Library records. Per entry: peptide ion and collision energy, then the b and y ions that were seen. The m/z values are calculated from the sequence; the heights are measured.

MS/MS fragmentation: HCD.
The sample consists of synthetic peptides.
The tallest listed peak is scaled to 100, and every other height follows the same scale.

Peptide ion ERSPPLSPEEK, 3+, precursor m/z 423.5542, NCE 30
147.113 18 y1+
235.622 58 b4++
251.629 34 y4++
276.155 42 y2+
284.148 26 b5++
286.151 8 b2+
295.145 5 y5++
340.690 3 b6++
373.183 40 b3+
384.206 8 b7++
405.198 11 y3+
470.236 27 b4+
502.251 100 y4+
589.283 95 y5+
680.373 45 b6+
702.367 18 y6+
767.405 11 b7+
799.420 8 y7+

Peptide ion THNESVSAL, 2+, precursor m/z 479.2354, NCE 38
132.102 100 y1+
203.139 39 y2+
239.114 100 b2+
285.119 6 b5++
290.171 2 y3+
353.157 34 b3+
378.170 3 b7++
482.199 47 b4+
569.231 55 b5+
668.300 11 b6+
755.332 7 b7+
826.369 2 b8+

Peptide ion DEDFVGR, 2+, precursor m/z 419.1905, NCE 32
175.119 13 y1+
232.140 38 y2+
239.642 1 y4++
245.077 31 b2+
331.209 37 y3+
360.104 16 b3+
478.277 66 y4+
593.304 100 y5+
722.347 2 y6+

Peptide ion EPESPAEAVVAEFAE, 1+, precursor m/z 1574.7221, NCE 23
611.267 6 b6+
665.314 7 y6+
740.310 11 b7+
764.383 7 y7+
811.347 24 b8+
835.420 10 y8+
910.415 71 b9+
964.462 9 y9+
1009.484 100 b10+
1080.521 66 b11+
1132.552 27 y11+
1209.563 89 b12+
1219.584 13 y12+
1348.627 3 y13+
1356.632 87 b13+
1427.669 67 b14+